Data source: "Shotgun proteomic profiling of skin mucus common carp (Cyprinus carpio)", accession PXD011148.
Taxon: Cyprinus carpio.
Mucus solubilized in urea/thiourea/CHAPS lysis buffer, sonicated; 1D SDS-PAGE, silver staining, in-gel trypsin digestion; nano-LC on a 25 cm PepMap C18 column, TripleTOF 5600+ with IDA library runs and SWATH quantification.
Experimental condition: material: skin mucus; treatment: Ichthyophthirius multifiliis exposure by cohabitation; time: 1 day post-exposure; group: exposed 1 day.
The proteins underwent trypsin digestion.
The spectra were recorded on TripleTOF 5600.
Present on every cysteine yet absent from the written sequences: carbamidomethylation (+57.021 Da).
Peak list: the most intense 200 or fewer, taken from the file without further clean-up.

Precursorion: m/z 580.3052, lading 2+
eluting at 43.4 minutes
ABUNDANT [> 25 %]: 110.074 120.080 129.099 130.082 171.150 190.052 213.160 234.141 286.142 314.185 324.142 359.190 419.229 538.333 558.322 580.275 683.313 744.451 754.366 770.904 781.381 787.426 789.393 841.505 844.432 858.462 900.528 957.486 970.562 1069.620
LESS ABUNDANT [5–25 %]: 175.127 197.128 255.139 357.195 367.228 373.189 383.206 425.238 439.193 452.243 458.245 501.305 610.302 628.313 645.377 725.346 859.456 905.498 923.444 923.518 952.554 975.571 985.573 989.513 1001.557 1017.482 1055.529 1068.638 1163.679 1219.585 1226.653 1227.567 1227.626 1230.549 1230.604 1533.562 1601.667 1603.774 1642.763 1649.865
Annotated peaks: [(190.052, "b_1"), (234.141, "y_2"), (419.229, "y_4"), (610.302, "b_5-H2O"), (628.313, "b_5"), (645.377, "y_6"), (744.451, "y_7"), (841.505, "y_8"), (952.554, "y_9-H2O"), (970.562, "y_9")]
First choice: (ac)-M(ox)EPVILANSK (0.99)
PTMs: acetylation on the N-terminus and oxidation on M1
Elemental formula: C50H86N12O17S
Monoisotopic mass: 1158.5955 Da
Error: +0.3 ppm
Matched intensity: 16%
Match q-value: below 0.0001
From protein: Serpin domain-containing protein (A0A8C1SV71)
Residues: 2-11
Species: Cyprinus carpio
Observed mass: 1158.596 Da